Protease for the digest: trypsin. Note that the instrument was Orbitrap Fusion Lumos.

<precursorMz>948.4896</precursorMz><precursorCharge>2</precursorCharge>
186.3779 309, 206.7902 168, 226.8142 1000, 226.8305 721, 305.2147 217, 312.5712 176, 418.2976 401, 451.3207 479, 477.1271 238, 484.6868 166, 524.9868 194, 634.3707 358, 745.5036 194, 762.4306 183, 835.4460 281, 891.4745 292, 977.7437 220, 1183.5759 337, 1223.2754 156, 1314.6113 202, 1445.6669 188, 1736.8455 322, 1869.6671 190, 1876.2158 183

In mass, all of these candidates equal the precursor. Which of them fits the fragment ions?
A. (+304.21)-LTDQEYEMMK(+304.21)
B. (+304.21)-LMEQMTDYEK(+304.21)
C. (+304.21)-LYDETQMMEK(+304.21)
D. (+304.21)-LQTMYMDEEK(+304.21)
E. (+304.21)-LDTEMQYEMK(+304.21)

Choose A, (+304.21)-LTDQEYEMMK(+304.21).

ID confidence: secure, 99%
Peak labels: 305.2147 intact tag; 418.2976 b1+; 451.3207 y1+; 634.3707 b3+; 762.4306 b4+; 891.4745 b5+; 1183.5759 b7+; 1314.6113 b8+; 1445.6669 b9+